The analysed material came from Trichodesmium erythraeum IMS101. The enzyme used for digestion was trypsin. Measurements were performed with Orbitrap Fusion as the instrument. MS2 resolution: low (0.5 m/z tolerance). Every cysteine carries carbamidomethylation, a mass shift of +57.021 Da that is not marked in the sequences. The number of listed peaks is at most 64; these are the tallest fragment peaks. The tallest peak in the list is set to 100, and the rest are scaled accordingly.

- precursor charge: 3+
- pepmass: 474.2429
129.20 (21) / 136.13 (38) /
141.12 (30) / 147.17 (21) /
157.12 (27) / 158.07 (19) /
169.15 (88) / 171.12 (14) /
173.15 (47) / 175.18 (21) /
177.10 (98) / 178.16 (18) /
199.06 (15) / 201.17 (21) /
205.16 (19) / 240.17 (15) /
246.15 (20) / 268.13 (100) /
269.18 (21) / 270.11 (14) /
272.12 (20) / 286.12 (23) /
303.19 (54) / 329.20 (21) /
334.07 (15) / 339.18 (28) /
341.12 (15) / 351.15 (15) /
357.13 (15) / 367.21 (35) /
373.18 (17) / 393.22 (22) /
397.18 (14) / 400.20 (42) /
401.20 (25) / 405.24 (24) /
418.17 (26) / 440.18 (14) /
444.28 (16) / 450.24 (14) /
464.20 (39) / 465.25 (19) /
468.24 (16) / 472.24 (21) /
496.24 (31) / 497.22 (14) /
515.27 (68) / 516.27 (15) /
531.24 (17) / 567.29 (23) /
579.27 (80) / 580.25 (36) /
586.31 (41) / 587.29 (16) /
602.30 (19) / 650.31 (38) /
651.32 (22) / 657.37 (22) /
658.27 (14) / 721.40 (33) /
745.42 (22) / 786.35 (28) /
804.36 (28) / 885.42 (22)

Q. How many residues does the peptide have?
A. 14 residues in total.

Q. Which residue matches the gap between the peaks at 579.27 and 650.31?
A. The separation is 71.04, consistent with alanine (A) at residue mass 71.04.

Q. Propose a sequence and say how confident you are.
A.
- GFPAVVEAADAM(ox)VK (prob. 0.99)

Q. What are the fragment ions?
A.
y_1 147.17
y_2 246.15
y_3 393.22
y_4 464.20
y_5 579.27
y_6 650.31
y_7 721.40
b_2 205.16
b_4 373.18
b_5 472.24
a_2 177.10
y_5 13C 580.25